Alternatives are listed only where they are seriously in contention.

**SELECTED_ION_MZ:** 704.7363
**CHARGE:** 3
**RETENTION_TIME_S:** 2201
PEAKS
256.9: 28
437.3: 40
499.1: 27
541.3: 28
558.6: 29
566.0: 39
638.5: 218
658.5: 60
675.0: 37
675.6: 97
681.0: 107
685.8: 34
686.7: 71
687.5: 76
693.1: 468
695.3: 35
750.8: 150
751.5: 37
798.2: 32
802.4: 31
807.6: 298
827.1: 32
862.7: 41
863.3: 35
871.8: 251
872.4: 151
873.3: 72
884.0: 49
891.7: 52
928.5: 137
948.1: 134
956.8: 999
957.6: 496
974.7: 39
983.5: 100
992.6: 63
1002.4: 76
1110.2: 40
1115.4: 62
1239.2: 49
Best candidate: AQGLEIGKSLLEADKVELAK - very strong
Modified residues: none
Elemental formula: C93H162N24O31
Theoretical neutral mass: 2111.1838 Da
Matched intensity: 57%
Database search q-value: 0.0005
Protein: Phosphoglycerate kinase (pgk, A0A2T5IN96)
Protein positions: 233-252
Measured neutral mass: 2111.187 Da
Labelled peaks:
* 256.9 = b3
* 437.3 = y8++
* 541.3 = y5-H2O
* 638.5 = y18+++
* 658.5 = y12++
* 681.0 = y19+++
* 750.8 = y14++
* 802.4 = y7
* 807.6 = y15++
* 827.1 = b16++
* 871.8 = y16++
* 928.5 = y17++
* 948.1 = b18++ or y18-H2O++
* 956.8 = y18++
* 983.5 = b19++
* 1002.4 = y9
* 1115.4 = y10

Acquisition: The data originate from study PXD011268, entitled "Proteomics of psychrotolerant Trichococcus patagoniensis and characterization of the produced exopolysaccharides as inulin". The sample comes from Trichococcus patagoniensis. Sample details: strain: DSM 18806T; material: cells; treatment: growth at 30 °C; extract: French press lysate, in-gel tryptic digest; fraction: gel slice b. The proteins underwent trypsin digestion. Note that the data were acquired on LTQ Orbitrap with CID fragmentation. The fragment scans are low resolution (about ±0.5 m/z).